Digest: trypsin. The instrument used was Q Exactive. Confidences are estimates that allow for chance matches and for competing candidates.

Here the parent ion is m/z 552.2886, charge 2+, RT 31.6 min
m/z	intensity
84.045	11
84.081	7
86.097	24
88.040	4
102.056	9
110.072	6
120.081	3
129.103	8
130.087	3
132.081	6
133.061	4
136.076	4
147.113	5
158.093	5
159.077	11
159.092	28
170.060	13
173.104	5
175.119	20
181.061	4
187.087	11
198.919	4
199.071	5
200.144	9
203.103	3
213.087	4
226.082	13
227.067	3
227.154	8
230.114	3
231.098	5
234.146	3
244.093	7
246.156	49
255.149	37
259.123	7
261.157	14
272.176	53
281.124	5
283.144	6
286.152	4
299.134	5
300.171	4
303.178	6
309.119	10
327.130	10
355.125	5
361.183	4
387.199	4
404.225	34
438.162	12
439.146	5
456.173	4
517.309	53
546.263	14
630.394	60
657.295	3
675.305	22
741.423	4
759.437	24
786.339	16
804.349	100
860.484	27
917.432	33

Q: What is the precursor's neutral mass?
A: Applying (m/z − 1.00728) × 2 yields 1102.563 Da.

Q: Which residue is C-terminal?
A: Arginine, written R.

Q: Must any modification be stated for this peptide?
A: Modifications to report: none.

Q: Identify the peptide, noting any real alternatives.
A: ENTELLTQR
Estimated probability: 99%

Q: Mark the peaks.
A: 175.119: y1, 303.178: y2, 404.225: y3, 517.309: y4, 630.394: y5, 759.437: y6, 860.484: y7, 244.093: b2, 158.093: y1-17, 286.152: y2-17, 387.199: y3-17, 741.423: y6-18, 226.082: b2-18, 227.067: b2-17, 327.130: b3-18, 456.173: b4-18, 102.056: a1, 84.045: immonium E-18, 86.097: immonium L/I
Probably co-isolated: WIEENADAR (2+), giving 246.156: y2, 300.171: b2, 361.183: y3, 546.263: y5, 675.305: y6, 804.349: y7, 917.432: y8